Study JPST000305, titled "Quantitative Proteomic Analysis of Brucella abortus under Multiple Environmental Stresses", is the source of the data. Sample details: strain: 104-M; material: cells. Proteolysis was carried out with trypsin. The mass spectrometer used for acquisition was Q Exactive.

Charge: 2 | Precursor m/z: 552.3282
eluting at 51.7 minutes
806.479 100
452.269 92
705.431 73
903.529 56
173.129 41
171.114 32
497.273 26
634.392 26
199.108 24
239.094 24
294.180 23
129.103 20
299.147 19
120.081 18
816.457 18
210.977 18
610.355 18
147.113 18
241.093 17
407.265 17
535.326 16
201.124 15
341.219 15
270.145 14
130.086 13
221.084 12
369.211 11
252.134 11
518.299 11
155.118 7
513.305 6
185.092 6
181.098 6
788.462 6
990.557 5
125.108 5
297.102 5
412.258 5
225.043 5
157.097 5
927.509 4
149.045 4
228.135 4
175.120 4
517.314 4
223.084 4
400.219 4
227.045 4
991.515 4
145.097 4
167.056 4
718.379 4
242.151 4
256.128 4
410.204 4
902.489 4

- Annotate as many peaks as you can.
  m/z 120.081: immonium F
m/z 129.103: y1-H2O
m/z 130.086: y1-NH3
m/z 147.113: y1
m/z 157.097: int(SP-CO)
m/z 171.114: int(AV)
m/z 173.129: a2
m/z 181.098: int(PT-H2O)
m/z 185.092: int(SP)
m/z 199.108: int(PT)
m/z 201.124: b2
m/z 228.135: int(VQ)
m/z 242.151: int(QI)
m/z 252.134: int(PTA-H2O)
m/z 270.145: int(PTA)
m/z 294.180: y2
m/z 341.219: int(VQI)
m/z 369.211: int(PTAV)
m/z 400.219: int(TAVQ)
m/z 407.265: y3
m/z 412.258: int(AVQI)
m/z 452.269: y8²⁺
m/z 497.273: int(PTAVQ)
m/z 517.314: y4-H2O
m/z 518.299: y4-NH3
m/z 535.326: y4
m/z 610.355: int(PTAVQI)
m/z 634.392: y5
m/z 705.431: y6
m/z 788.462: y7-H2O
m/z 806.479: y7
m/z 903.529: y8
m/z 990.557: y9

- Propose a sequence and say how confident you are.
  LSPTAVQIFK (high)

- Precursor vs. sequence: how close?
  m/z (calc) = 552.3266; error = +2.9 ppm.

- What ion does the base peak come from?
  The peak at m/z 806.479 is the ion y7, which here means the last 7 residues (TAVQIFK), charge 1+.

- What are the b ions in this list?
  b2.